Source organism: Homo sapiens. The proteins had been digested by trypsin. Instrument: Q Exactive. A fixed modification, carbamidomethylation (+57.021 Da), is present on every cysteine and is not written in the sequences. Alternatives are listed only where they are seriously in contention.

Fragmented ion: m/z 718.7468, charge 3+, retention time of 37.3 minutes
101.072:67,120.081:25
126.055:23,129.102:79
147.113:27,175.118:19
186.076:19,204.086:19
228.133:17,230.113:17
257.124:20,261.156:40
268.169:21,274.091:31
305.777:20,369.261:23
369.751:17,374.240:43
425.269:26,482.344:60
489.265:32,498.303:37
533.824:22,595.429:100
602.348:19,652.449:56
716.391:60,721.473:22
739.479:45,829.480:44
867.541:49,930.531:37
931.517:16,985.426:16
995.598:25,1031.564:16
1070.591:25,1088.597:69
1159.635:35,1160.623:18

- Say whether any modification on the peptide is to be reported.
  No modification to report.

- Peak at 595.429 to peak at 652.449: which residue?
  The step is 57.020; glycine (G) has residue mass 57.021 and matches it.

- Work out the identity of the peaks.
  147.113 y1, 261.156 y3, 374.240 y4, 489.265 y5, 602.348 y6, 716.391 y7, 829.480 y8, 930.531 y9, 1031.564 y10, 1088.597 y11, 1159.635 y12, 369.261 b3, 482.344 b4, 595.429 b5, 652.449 b6, 739.479 b7, 867.541 b8, 995.598 b9, 498.303 b9²⁺, 533.824 b10²⁺, 129.102 y1-H2O, 1070.591 y11-H2O, 120.081 b2-NH3²⁺, 721.473 b7-H2O, 425.269 b8-H2O²⁺, 228.133 internal-LN, 230.113 internal-AGT, 257.124 internal-QQ, 101.072 Imm-Q

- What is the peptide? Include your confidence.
  RVLLLGSQQAGTTLNLDLGGK 99%

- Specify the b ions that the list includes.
  b3, b4, b5, b6, b7, b8, b9 and b10.

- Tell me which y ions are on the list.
  y1, y3, y4, y5, y6, y7, y8, y9, y10, y11 and y12.

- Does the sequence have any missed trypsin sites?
  Yes, 1; the enzyme did not cut after R1.

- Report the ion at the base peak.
  At m/z 595.429: b5, corresponding to the first 5 residues (RVLLL), charge 1+.